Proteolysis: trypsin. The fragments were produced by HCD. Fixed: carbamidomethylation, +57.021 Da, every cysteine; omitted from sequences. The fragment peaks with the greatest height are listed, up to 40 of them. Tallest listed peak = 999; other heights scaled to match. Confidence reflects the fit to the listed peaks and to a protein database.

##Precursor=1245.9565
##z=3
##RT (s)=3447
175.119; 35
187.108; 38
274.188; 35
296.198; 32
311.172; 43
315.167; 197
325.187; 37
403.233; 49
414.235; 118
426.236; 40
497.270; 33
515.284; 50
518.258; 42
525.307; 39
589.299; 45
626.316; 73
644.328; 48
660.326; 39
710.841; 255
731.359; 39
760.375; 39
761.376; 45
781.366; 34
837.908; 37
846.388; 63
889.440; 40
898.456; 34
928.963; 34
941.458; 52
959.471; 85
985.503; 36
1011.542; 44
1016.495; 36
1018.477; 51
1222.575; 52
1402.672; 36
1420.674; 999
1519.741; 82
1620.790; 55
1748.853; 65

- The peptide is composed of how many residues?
  36 residues.

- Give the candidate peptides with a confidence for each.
  SVQVTESDLGSESELLVTIGATVPTGFEQTAADEVR
Reliability: 99%

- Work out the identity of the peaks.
  y1 +R (175.12); y2 +V (274.19); y3 +E (403.23); y4 +D (518.26); y5 +A (589.30); y6 +A (660.33); y7 +T (761.38); y8 +Q (889.44); y9 +E (1018.48); y11 +GF (1222.58); y13 +PT (1420.67); y13++ (710.84); y14 +V (1519.74); y14++ (760.38); y15 +T (1620.79); y17 +GA (1748.85); b2 +SV (187.11); b3 +Q (315.17); b4 +V (414.24); b5 +T (515.28); b6 +E (644.33); b7 +S (731.36); b8 +D (846.39); b9 +L (959.47); b10 +G (1016.50); y13-H2O (1402.67); y16-NH3++ (837.91); b5-H2O (497.27); b6-H2O (626.32); b9-H2O (941.46)

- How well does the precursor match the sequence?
  Calculation gives m/z 1245.9531, hence an error of +2.7 ppm.

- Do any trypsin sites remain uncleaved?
  No missed cleavages.

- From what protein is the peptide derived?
  tRNA (guanine(6)-N(2))-methyltransferase THUMP3 (THUMPD3, Q9BV44), residues 22 to 57.

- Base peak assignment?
  mz=1420.674; ion=y13; description=the last 13 residues (PTGFEQTAADEVR), charge 1+